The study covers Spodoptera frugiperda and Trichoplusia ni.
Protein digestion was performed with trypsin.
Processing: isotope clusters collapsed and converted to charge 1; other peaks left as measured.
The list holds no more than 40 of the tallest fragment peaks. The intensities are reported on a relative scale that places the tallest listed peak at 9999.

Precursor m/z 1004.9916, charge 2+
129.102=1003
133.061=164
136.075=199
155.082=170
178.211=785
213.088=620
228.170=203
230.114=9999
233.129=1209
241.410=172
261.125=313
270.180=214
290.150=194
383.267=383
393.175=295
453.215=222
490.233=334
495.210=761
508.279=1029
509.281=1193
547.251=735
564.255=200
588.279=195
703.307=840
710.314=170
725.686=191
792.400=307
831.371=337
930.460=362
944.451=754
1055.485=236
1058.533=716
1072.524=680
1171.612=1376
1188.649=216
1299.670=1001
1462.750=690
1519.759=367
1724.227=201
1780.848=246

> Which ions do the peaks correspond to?
133.061 → y(1) +N
230.114 → y(2) +P
393.175 → y(3) +Y
490.233 → y(4) +P
547.251 → y(5) +G
710.314 → y(6) +Y
228.170 → b(2) +VK
930.460 → b(8)
1058.533 → b(10) +GA
1171.612 → b(11) +I
1299.670 → b(12) +Q
1462.750 → b(13) +Y
1519.759 → b(14) +G
213.088 → y(2)-NH3
155.082 → int GP
233.129 → int PY-CO
261.125 → int PY
588.279 → int PFSQQ
703.307 → int PFSQQD
136.075 → imm Y

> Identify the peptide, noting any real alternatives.
VKPFSQQDGAIQYGPYPN - 99%